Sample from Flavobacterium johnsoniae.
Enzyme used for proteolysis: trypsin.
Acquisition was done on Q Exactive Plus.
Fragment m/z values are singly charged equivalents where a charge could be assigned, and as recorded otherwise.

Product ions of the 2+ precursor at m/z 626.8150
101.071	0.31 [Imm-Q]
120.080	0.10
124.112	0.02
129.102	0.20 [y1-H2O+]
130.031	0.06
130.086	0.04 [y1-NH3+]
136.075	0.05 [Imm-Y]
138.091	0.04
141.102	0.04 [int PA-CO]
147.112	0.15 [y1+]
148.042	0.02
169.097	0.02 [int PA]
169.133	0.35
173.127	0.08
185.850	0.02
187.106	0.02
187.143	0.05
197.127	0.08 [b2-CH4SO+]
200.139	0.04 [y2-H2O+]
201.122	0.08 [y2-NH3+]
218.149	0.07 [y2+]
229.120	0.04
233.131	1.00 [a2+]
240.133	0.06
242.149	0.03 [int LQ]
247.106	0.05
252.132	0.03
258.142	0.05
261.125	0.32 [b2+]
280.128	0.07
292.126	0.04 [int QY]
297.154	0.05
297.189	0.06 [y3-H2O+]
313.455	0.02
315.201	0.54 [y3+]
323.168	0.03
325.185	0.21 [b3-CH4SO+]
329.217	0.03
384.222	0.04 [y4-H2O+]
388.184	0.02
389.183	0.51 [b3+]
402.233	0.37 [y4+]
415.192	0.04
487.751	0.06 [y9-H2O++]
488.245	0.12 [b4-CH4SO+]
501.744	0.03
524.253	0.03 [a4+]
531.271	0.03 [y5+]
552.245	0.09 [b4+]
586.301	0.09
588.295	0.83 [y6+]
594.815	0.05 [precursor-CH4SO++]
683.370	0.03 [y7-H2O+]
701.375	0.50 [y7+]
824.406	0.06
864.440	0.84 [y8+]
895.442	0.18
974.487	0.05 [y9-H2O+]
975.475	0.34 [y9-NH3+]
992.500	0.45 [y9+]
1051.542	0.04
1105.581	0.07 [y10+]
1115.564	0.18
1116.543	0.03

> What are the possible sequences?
{"M(+15.99)LQYIGESPAK": "99%"}

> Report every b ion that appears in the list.
b2, b3 and b4.

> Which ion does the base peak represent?
m/z 233.131 is identified as a2+, representing the first 2 residues (ML), charge 1+, minus CO.